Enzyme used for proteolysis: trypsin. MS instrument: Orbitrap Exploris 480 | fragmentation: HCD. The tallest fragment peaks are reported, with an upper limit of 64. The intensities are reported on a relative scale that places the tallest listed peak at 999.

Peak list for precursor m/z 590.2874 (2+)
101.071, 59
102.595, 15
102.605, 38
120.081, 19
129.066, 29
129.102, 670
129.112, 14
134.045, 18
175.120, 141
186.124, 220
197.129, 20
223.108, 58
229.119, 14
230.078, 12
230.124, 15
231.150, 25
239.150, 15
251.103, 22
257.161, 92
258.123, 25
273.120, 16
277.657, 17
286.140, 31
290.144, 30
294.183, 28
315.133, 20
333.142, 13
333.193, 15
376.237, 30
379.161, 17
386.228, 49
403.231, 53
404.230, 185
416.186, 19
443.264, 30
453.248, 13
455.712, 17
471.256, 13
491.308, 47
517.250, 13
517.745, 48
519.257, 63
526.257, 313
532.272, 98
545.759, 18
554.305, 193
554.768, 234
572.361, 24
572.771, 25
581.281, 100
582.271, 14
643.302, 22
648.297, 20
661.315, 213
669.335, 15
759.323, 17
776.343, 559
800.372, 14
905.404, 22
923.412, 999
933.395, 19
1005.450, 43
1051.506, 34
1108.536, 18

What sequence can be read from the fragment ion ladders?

Neutral mass 1178.560 Da (precursor m/z 590.2874, 2+).

y series, C-terminal end first, starting from the mass of water plus a proton (19.018):
y1 175.120: +156.102 = R
y2 290.144: +115.024 = D
y3 403.231: +113.087 = L/I
y4 532.272: +129.041 = E
y5 661.315: +129.043 = E
y6 776.343: +115.028 = D
y7 923.412: +147.069 = F
y8 1051.506: +128.094 = K
y9 1108.536: +57.030 = G
Between the last y ion and the whole peptide (MH+): 71.03 = A

Reading the b ions from the N-terminus, with a proton (1.007) as the start:
b? 129.066: +128.059 = perhaps Q, or A + G (order unknown)
b? 257.161: +128.095 = K
b? 404.230: +147.069 = F
b? 519.257: +115.027 = D
b? 648.297: +129.040 = E
b? 1005.450: +357.153 = a stretch of undetermined residues
Last b ion to MH+ minus water: 156.11 = R

The peptide comes out as AGKFDEELDR, calculated mass 1178.557 Da. The steps do not tell L from I, so the letters chosen there are not shown by the ladders.

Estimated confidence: almost certain
Peak labels: 101.07 a2; 120.08 Imm-F; 129.07 b2; 175.12 y1; 186.12 GK internal; 229.12 LD internal; 239.15 b3-H2O; 257.16 b3; 273.12 y2-NH3; 290.14 y2; 333.19 GKF internal; 376.24 a4; 403.23 y3; 404.23 b4; 517.25 y8-H2O++; 517.75 y8-NH3++; 519.26 b5; 526.26 y8++; 532.27 y4; 545.76 y9-H2O++; 554.77 y9++; 581.28 p-H2O++; 643.30 y5-H2O; 648.30 b6; 661.32 y5; 776.34 y6; 905.40 y7-H2O; 923.41 y7; 1005.45 b9; 1051.51 y8; 1108.54 y9